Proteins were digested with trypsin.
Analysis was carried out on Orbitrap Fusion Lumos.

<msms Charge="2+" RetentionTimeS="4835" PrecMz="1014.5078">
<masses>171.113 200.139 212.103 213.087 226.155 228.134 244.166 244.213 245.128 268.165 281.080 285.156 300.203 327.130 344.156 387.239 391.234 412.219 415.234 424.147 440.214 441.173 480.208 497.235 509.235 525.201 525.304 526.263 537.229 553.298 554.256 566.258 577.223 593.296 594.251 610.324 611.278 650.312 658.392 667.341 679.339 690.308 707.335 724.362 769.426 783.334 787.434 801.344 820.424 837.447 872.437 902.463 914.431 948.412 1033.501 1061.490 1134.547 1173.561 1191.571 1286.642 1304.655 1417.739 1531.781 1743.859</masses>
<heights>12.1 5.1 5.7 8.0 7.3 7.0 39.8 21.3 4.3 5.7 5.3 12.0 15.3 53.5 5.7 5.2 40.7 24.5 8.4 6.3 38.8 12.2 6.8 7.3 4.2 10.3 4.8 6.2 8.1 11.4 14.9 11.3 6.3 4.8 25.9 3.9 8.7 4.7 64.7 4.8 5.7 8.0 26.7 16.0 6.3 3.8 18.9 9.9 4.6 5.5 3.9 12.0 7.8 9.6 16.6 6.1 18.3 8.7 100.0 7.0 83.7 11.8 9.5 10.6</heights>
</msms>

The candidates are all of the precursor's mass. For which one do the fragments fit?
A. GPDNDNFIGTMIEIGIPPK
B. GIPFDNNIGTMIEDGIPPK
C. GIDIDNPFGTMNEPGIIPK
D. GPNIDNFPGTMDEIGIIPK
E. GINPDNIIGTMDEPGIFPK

GINPDNIIGTMDEPGIFPK, candidate E.

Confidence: 99%
Assigned peaks:
b2: 171.113
int(IN-CO): 200.139
int(NP): 212.103
int(PD): 213.087
y2-H2O: 226.155
int(IN): 228.134
y2: 244.166
int(FP): 245.128
int(PGI): 268.165
b3: 285.156
int(NPD): 327.130
y3: 391.234
int(PGIF): 415.234
int(INPD): 440.214
int(NPDN): 441.173
b5-NH3: 480.208
b5: 497.235
int(PDNII): 553.298
b6-NH3: 594.251
int(PDNIIG): 610.324
b6: 611.278
y6: 658.392
b7-NH3: 707.335
b7: 724.362
y7-H2O: 769.426
y7: 787.434
b8-NH3: 820.424
b8: 837.447
y16²⁺: 872.437
y8: 902.463
y9: 1033.501
y10: 1134.547
y11-H2O: 1173.561
y11: 1191.571
y12-H2O: 1286.642
y12: 1304.655
y13: 1417.739
y14: 1531.781
y16: 1743.859